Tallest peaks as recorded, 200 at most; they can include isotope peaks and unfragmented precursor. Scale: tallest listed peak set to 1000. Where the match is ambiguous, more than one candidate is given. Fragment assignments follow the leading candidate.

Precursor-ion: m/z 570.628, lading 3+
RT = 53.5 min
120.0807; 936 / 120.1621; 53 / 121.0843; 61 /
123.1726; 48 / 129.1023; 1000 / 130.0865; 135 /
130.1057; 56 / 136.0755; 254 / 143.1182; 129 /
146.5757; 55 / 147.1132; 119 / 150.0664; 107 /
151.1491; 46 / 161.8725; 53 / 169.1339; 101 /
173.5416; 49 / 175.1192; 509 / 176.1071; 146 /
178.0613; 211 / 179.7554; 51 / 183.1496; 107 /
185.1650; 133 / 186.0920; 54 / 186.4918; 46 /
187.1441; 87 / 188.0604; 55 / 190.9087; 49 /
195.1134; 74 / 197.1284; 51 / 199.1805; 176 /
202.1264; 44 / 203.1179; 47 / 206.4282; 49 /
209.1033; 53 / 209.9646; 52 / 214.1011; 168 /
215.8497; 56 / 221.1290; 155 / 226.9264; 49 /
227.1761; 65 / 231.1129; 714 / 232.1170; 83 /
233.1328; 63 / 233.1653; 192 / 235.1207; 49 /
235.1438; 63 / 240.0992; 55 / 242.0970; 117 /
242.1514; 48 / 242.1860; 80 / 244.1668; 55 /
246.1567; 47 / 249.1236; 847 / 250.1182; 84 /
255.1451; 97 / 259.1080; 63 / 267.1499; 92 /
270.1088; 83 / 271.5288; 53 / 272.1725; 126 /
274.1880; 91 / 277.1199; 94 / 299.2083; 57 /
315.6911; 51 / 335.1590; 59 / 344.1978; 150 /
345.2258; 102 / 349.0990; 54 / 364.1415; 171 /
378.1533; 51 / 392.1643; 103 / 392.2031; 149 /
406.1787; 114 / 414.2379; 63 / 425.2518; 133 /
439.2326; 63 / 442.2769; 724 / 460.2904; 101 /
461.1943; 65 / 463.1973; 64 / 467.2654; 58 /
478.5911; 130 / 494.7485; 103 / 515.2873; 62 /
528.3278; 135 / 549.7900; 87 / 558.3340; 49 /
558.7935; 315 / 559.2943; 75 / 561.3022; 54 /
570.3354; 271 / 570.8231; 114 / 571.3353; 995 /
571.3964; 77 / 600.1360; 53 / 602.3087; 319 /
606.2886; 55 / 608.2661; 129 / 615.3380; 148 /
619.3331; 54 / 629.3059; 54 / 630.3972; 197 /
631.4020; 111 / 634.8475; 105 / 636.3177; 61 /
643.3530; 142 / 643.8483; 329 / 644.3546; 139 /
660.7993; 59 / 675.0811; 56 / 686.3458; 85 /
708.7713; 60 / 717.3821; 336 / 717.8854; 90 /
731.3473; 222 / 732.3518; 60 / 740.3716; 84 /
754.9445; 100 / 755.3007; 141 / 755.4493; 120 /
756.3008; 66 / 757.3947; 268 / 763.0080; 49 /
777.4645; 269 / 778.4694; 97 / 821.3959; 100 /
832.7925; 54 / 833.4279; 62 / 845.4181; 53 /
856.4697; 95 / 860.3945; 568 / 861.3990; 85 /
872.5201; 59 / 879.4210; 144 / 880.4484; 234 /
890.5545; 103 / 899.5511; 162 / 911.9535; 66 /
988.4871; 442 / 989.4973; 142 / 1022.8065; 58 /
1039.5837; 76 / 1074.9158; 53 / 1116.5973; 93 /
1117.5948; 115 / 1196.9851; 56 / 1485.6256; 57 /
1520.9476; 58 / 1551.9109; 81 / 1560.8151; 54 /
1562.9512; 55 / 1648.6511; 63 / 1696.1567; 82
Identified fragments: y1 +R = 175.12, y2 +V = 274.19, y3 +A = 345.23, y4 +P = 442.28, y5 +C[+57.0215] = 602.31, y6 +E = 731.35, y7 +E = 860.39, y8 +K = 988.49, y8++ = 494.75, y9++ +K = 558.79, y10++ +L = 615.34, y11++ +G = 643.85, y12++ +F = 717.38, y12+++ = 478.59, b2 +EF = 277.12, y4-NH3 = 425.25, y9-H2O++ = 549.79, y11-H2O++ = 634.85, b2-H2O = 259.11, b3-H2O = 406.18, b4-H2O = 463.20, a2 = 249.12, LK internal = 242.19, GLK internal = 299.21, immonium F = 120.08, immonium F isotope = 121.08, y9++ isotope = 559.29, y11++ isotope = 644.35, y12++ isotope = 717.89, y6 isotope = 732.35, y7 isotope = 861.40, y8 isotope = 989.50
Peptide call: EFFGLKKEEC[+57.0215]PAVR
Conf.: near certain
Also possible: none
PTMs: carbamidomethylation on C10
Formula: C77H120N20O22S
Protein match: Protein disulfide-isomerase (P4HB, P07237)
Residues: 303-316
Measured neutral mass: 1708.862 Da
Stretches of unproven order: E1-F2

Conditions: Organism(s): Homo sapiens. Fragmentation mode: HCD.